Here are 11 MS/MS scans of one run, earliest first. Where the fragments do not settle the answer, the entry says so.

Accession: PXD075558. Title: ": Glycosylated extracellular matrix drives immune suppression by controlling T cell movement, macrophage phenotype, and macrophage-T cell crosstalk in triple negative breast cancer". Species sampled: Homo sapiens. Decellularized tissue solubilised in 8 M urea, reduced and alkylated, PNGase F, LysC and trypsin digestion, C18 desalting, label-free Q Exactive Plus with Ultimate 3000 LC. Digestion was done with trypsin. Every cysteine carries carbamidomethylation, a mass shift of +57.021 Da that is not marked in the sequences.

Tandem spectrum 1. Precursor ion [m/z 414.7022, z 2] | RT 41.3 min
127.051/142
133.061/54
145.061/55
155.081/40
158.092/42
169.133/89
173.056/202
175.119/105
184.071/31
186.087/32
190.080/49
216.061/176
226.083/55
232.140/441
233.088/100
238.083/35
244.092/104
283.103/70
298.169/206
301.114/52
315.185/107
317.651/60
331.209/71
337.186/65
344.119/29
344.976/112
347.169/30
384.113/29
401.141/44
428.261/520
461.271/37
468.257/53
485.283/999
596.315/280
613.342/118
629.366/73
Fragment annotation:
mz,ion
175.12,y1 +R
232.14,y2 +G
331.21,y3 +V
428.26,y4 +P
485.28,y5 +G
613.34,y6 +Q
216.06,b2 +(carb)-GD
344.12,b3 +Q
401.14,b4 +G
158.09,y1-NH3
468.26,y5-NH3
596.32,y6-NH3
384.11,b4-NH3
155.08,int(GP)
186.09,int(QG)
244.09,int(DQ)
301.11,int(DQG)
Assignment: (carb)-GDQGPVGR
ID confidence: 90%
Bond coverage: 6 of 7 | Species: Homo sapiens | Observed mass: 827.390 Da

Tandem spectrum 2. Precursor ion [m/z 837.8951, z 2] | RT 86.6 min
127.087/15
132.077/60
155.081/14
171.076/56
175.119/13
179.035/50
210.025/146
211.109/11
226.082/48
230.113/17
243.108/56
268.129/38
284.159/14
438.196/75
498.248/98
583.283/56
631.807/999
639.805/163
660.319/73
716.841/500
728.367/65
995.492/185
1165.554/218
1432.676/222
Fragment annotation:
mz,ion
175.12,y1 +R
728.37,y8
995.49,y11 +PP(ox)G
498.25,y11++
1165.55,y13 +P(ox)G
583.28,y13++
631.81,y14++ +P
660.32,y15++ +G
1432.68,y16 +P(ox)
716.84,y16++
243.11,b2 +NQ
226.08,b2-NH3
127.09,int(GP-CO)
155.08,int(GP)
171.08,int(P(ox)G)
211.11,int(PP(ox))
268.13,int(P(ox)GP)
438.20,int(P(ox)GPP(ox)G)
Assignment: NQP(ox)GPP(ox)GPP(ox)GPP(ox)GSAGAR
ID confidence: 35%
Observed mass: 1673.776 Da

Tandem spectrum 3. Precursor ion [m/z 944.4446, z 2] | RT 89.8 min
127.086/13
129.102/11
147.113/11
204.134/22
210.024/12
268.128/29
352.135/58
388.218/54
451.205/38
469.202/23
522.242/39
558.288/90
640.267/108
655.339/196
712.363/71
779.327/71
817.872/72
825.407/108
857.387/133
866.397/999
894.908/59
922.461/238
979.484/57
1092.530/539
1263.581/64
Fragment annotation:
mz,ion
147.11,y1 +K
204.13,y2 +G
388.22,y4 +PS
558.29,y6 +P(ox)G
655.34,y7 +P
712.36,y8 +G
825.41,y9 +P(ox)
922.46,y10 +P
979.48,y11 +G
1092.53,y12 +P(ox)
817.87,y18++
866.40,y19++ +P
894.91,y20++ +G
857.39,y19-H2O++
779.33,b9-NH3
129.10,a2
268.13,int(GPP(ox))
469.20,int(PP(ox)GSN)
Assignment: VGPP(ox)GSNGNP(ox)GPP(ox)GPP(ox)GPSGK
ID confidence: 75%
Observed mass: 1886.875 Da

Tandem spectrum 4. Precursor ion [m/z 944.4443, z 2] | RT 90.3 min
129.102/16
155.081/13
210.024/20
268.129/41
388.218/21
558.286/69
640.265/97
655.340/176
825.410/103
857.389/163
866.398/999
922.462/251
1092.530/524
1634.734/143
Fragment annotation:
mz,ion
388.22,y4
558.29,y6 +P(ox)G
655.34,y7 +P
825.41,y9 +P(ox)G
922.46,y10 +P
1092.53,y12 +P(ox)G
1634.73,y18
866.40,y19++ +P
857.39,y19-H2O++
129.10,a2
155.08,int(GP)
268.13,int(GPP(ox))
Assignment: VGPP(ox)GSNGNP(ox)GPP(ox)GPP(ox)GPSGK
ID confidence: 35%
Observed mass: 1886.874 Da

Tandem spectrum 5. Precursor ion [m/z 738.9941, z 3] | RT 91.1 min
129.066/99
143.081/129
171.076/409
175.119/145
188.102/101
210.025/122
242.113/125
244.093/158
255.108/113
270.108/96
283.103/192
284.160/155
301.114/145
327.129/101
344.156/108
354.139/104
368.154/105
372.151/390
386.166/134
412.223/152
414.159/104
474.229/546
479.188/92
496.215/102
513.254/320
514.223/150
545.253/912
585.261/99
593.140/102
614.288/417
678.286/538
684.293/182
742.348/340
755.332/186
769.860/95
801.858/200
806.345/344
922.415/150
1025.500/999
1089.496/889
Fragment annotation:
mz,ion
175.12,y1 +R
474.23,y4 +P(ox)GE
678.29,y6 +GM(ox)
806.35,y7 +Q
1089.50,y10 +P(ox)GL
545.25,y10++
801.86,y16++
922.42,y19++ +P(ox)GA
244.09,b3 +GDA
301.11,b4 +G
372.15,b5 +A
344.16,y3-NH3
614.29,y6-CH4SO
742.35,y7-CH4SO
1025.50,y10-CH4SO
513.25,y10-CH4SO++
769.86,y16-CH4SO++
283.10,b4-H2O
354.14,b5-H2O
129.07,int(AG)
143.08,int(P(ox)G-CO)
171.08,int(P(ox)G)
242.11,int(GAP(ox))
284.16,int(P(ox)GL)
386.17,int(P(ox)GSQ)
514.22,int(P(ox)GSQGA)
Assignment: GDAGAP(ox)GAP(ox)GSQGAP(ox)GLQGM(ox)P(ox)GER
ID confidence: 40%
Observed mass: 2213.960 Da

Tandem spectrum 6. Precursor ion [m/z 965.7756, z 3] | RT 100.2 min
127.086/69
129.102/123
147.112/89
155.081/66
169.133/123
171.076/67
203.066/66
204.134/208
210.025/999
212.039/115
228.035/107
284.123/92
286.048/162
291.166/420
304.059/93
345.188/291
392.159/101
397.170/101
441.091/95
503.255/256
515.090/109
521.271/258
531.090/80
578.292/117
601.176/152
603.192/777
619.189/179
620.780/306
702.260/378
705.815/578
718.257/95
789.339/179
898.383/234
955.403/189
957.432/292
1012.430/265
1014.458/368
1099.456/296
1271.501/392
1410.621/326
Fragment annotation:
mz,ion
345.19,y3 +P(ox)GR
503.26,y5 +GT
789.34,y8 +GND
957.43,y10 +PA
1014.46,y11 +G
620.78,y13++ +PE
1410.62,y15 +P(ox)G
705.82,y15++
155.08,b2 +GP
521.27,b6
578.29,b7 +G
127.09,a2
284.12,int(GPE)
397.17,int(EP(ox)GP)
Assignment: GPP(ox)GPVGP(ox)PGSNGPVGEP(ox)GPEGPAGNDGTP(ox)GR
ID confidence: 15%
Not ruled out: GPPGP(ox)VGPP(ox)GSNGPVGEP(ox)GPEGPAGNDGTP(ox)GR, probability 15%
The site of the modification is ambiguous.
Observed mass: 2894.305 Da

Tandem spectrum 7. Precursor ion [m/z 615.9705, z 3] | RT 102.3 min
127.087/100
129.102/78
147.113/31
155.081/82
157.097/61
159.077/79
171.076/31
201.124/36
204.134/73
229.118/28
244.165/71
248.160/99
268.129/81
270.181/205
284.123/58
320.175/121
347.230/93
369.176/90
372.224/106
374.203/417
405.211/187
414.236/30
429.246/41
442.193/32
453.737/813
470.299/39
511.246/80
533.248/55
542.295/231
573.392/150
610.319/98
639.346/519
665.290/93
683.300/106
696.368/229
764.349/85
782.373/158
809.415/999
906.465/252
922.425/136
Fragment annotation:
mz,ion
147.11,y1 +K
204.13,y2 +G
372.22,y4 +PA
429.25,y5 +G
542.30,y6 +P(ox)
639.35,y7 +P
320.18,y7++
696.37,y8 +G
809.42,y9 +P(ox)
405.21,y9++
906.47,y10 +P
453.74,y10++
159.08,b2 +TG
442.19,b5 +P(ox)P(ox)G
683.30,b8 +PSG
129.10,y1-H2O
665.29,b8-H2O
922.43,b11-H2O
127.09,int(GP-CO)
155.08,int(GP)
171.08,int(GP(ox))
201.12,int(IS)
268.13,int(P(ox)GP)
284.12,int(GP(ox)P(ox))
Assignment: TGP(ox)P(ox)GPSGISGPP(ox)GPP(ox)GPAGK
ID confidence: 55%
Not ruled out: TGPP(ox)GP(ox)SGISGPP(ox)GPP(ox)GPAGK, probability 15%
The site of the modification is ambiguous.
Observed mass: 1844.890 Da

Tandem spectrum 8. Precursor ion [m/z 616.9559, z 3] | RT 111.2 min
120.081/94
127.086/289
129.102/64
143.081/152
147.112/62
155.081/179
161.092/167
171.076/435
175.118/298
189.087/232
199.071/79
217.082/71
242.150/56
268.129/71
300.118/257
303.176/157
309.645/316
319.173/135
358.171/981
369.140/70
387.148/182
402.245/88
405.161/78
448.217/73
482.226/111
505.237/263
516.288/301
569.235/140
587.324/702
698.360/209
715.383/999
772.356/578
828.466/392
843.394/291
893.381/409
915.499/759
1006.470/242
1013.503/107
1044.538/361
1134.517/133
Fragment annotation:
mz,ion
175.12,y1 +R
319.17,y3 +SG
448.22,y4 +E
505.24,y5 +G
309.65,y6++ +P(ox)
358.17,y7++ +P
772.36,y8 +G
843.39,y9 +A
1013.50,y11 +GL
155.08,b2 +GP
268.13,b3 +P(ox)
569.24,b6 +GPM(ox)
893.38,b10
1006.47,b11 +L
1134.52,b13 +AG
127.09,a2
143.08,int(P(ox)G-CO)
171.08,int(P(ox)G)
189.09,int(ES-CO)
199.07,int(ES-H2O)
217.08,int(ES)
242.15,int(GLA)
300.12,int(P(ox)GE)
387.15,int(P(ox)GES)
Assignment: GPP(ox)GPM(ox)GPP(ox)GLAGPP(ox)GESGR
ID confidence: 30%
Not ruled out: GPP(ox)GP(ox)MGPP(ox)GLAGPP(ox)GESGR, probability 25%; GPP(ox)GPMGP(ox)P(ox)GLAGPP(ox)GESGR, probability 5%; GP(ox)P(ox)GPMGPP(ox)GLAGPP(ox)GESGR, probability 5%
The site of the modification is ambiguous.
Observed mass: 1847.846 Da

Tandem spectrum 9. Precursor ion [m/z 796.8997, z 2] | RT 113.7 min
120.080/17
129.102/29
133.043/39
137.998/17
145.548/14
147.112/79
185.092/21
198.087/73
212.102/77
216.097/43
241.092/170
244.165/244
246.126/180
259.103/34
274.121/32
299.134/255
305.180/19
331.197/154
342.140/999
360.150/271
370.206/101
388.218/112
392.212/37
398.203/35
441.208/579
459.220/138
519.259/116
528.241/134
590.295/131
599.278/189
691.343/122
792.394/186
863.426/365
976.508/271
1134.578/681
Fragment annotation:
mz,ion
147.11,y1 +K
244.17,y2 +P
331.20,y3 +S
388.22,y4 +G
519.26,y5 +M
590.30,y6 +A
691.34,y7 +T
792.39,y8 +T
863.43,y9 +A
976.51,y10 +I
1134.58,y12 +SA
259.10,b2 +(carb)-SQ
360.15,b3 +T
459.22,b4 +V
129.10,y1-H2O
370.21,y4-H2O
241.09,b2-H2O
342.14,b3-H2O
441.21,b4-H2O
528.24,b5-H2O
599.28,b6-H2O
185.09,int(SP)
Assignment: (carb)-SQTVSAIATTAMGSPK
ID confidence: 90%
Bond coverage: 13 of 15 | Species: Homo sapiens | Observed mass: 1591.785 Da

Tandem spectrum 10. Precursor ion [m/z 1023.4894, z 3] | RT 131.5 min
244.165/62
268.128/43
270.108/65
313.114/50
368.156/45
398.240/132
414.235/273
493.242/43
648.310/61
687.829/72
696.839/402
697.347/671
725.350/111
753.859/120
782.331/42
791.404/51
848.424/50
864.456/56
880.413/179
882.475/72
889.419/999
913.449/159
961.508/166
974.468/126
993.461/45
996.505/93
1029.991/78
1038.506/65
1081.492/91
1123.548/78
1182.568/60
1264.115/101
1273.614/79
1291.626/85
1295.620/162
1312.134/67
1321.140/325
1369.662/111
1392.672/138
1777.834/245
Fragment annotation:
mz,ion
244.17,y2 +PK
398.24,y4 +PG
697.35,y7 +P(ox)GE
882.48,y9 +GK
996.51,y10 +N
1182.57,y12 +GE
1295.62,y13 +P(ox)
648.31,y13++
1392.67,y14 +P
696.84,y14++
725.35,y15++ +G
753.86,y16++ +G
1777.83,y19 +P(ox)GT
889.42,y19++
974.47,y21++ +GL
1038.51,y22++ +Q
1123.55,y24++ +GL
1321.14,y28++
1369.66,y29++ +P
993.46,b11
1291.63,b14 +QGL
864.46,y9-H2O
687.83,y14-H2O++
880.41,y19-H2O++
1029.99,y22-NH3++
1312.13,y28-H2O++
313.11,b4-H2O
1273.61,b14-H2O
268.13,int(GPP(ox))
493.24,int(PP(ox)GPQ)
Assignment: GDTGPP(ox)GPQGLQGLP(ox)GTGGPP(ox)GENGKP(ox)GEPGPK
ID confidence: 35%
Not ruled out: GDTGPP(ox)GPQGLQGLP(ox)GTGGPP(ox)GENGKPGEP(ox)GPK, probability 35%
The site of the modification is ambiguous.
Observed mass: 3067.446 Da

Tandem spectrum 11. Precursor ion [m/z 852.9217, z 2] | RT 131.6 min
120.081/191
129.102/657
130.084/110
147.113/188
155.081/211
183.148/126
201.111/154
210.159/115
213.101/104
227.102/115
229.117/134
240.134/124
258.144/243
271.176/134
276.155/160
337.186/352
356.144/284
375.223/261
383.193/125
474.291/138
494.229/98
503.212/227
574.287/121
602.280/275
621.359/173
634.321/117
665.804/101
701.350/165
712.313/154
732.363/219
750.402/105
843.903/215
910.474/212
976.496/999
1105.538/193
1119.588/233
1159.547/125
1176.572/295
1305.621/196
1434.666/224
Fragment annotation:
mz,ion
147.11,y1 +K
276.16,y2 +E
375.22,y3 +V
474.29,y4 +V
621.36,y5 +F
750.40,y6 +E
976.50,y8 +PE
1105.54,y9 +E
1176.57,y10 +A
1305.62,y11 +E
1434.67,y12 +E
271.18,b2 +(carb)-KV
665.80,b11++
129.10,y1-H2O
130.08,y1-NH3
258.14,y2-H2O
1159.55,y10-NH3
383.19,b3-NH3
712.31,b6-NH3
227.10,int(EP)
229.12,int(VE)
356.14,int(EPE)
503.21,int(PEEF)
602.28,int(PEEFV)
701.35,int(PEEFVV)
120.08,F immonium
Assignment: (carb)-KVEEAEPEEFVVEK
ID confidence: 85%
Bond coverage: 11 of 13 | Species: Homo sapiens | Observed mass: 1703.829 Da